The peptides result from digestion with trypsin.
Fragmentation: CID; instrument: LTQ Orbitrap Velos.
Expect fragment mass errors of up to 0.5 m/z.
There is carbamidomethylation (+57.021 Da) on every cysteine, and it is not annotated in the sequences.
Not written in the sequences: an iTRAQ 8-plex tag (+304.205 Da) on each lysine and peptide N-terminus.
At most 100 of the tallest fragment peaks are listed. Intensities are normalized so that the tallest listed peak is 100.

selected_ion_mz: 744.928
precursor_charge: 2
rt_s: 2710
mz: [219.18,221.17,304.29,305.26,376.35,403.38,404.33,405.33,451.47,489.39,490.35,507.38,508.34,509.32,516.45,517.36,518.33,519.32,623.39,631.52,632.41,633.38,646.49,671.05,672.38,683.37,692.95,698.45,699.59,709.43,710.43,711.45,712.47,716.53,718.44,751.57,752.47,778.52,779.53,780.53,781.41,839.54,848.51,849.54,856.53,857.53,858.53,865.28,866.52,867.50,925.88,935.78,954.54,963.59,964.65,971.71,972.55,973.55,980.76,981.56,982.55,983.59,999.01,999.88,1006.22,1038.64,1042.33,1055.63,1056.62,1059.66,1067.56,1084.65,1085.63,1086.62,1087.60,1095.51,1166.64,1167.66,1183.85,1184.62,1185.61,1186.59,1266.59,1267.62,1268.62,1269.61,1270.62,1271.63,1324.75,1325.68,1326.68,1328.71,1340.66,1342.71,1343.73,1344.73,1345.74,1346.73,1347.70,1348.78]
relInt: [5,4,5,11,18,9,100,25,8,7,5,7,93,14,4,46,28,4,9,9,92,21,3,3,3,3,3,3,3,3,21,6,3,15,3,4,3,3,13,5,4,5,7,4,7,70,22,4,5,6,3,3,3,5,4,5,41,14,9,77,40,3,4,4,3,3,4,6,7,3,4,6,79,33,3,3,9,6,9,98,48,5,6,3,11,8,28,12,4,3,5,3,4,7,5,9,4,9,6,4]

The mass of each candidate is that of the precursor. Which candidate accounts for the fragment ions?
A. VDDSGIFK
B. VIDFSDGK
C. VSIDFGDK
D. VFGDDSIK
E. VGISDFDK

Answer: B (VIDFSDGK).

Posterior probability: 99%
Assigned peaks:
451.47: y1
508.34: y2
623.39: y3
710.43: y4
857.53: y5
972.55: y6
1085.63: y7
404.33: b1
517.36: b2
632.41: b3
779.53: b4
866.52: b5
981.56: b6
1038.64: b7
839.54: y5-H2O
954.54: y6-H2O
1067.56: y7-H2O
848.51: b5-H2O
963.59: b6-H2O
376.35: a1
489.39: a2
405.33: b1 isotope
509.32: y2 isotope
633.38: b3 isotope
711.45: y4 isotope
780.53: b4 isotope
849.54: b5-H2O isotope
858.53: y5 isotope
973.55: y6 isotope
982.55: b6 isotope
1086.62: y7 isotope